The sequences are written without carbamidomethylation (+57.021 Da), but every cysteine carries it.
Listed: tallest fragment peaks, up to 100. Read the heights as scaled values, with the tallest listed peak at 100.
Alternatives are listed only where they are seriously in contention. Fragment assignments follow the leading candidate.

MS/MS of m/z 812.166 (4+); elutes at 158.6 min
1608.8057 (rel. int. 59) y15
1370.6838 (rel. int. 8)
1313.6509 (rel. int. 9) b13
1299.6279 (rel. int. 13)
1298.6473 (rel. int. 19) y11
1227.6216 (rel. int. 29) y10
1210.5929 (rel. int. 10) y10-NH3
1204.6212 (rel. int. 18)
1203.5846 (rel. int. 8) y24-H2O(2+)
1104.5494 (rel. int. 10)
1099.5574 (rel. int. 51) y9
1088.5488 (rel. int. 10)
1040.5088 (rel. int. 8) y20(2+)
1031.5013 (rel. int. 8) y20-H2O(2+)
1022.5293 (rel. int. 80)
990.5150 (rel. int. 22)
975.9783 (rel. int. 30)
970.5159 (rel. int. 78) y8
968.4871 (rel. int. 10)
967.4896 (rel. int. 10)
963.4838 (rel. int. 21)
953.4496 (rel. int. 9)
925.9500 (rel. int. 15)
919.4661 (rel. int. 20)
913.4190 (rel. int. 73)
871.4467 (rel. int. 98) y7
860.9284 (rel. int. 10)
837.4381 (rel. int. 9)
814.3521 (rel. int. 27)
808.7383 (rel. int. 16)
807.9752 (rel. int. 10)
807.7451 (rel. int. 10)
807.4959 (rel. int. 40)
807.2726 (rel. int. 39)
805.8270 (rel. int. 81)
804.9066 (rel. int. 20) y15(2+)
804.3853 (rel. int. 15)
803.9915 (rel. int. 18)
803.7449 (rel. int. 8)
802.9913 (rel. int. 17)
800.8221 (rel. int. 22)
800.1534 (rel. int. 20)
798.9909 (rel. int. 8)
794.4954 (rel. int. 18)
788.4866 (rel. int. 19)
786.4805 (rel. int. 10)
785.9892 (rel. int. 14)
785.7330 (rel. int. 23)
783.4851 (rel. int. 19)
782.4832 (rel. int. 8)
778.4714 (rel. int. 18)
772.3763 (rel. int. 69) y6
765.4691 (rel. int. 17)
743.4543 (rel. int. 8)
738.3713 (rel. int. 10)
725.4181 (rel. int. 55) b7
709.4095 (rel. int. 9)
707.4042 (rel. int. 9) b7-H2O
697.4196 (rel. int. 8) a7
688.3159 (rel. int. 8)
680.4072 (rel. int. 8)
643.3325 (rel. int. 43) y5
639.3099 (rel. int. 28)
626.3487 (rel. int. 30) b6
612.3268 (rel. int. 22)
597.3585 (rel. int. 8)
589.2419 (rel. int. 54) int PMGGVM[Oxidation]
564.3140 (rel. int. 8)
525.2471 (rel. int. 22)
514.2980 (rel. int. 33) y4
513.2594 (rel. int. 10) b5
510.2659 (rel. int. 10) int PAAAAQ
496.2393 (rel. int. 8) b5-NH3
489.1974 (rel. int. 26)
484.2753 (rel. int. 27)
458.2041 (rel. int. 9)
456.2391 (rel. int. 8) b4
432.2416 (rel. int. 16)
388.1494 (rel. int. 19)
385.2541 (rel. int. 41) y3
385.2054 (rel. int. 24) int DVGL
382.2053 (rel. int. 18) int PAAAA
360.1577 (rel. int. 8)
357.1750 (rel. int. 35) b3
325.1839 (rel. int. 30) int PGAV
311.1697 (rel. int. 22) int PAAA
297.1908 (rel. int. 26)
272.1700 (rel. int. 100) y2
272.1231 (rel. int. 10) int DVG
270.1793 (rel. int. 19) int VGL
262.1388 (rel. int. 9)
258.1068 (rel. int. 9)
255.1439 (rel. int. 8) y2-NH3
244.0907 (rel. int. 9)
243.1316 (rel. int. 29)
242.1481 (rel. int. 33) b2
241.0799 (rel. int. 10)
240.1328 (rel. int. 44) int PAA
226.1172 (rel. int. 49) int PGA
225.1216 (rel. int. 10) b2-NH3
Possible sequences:
  IQDVGLVPMGGVM[Oxidation]PGAVPAAAAQEVVEEEIPR 70%
  IQDVGLVPM[Oxidation]GGVMPGAVPAAAAQEVVEEEIPR 25%
These differ only in where the modification sits.
Observed mass: 3244.635 Da

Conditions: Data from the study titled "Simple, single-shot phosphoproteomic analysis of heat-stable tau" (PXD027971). Organisms in this study: Macaca mulatta and Rattus norvegicus. Recorded for this sample: material: dorsolateral prefrontal cortex; time: 19.5 years of age; age group: aged, low tau phosphorylation; extract: heat-stable fraction, total lysate (unenriched). Digest: trypsin. The experiment used Q Exactive as its mass spectrometer.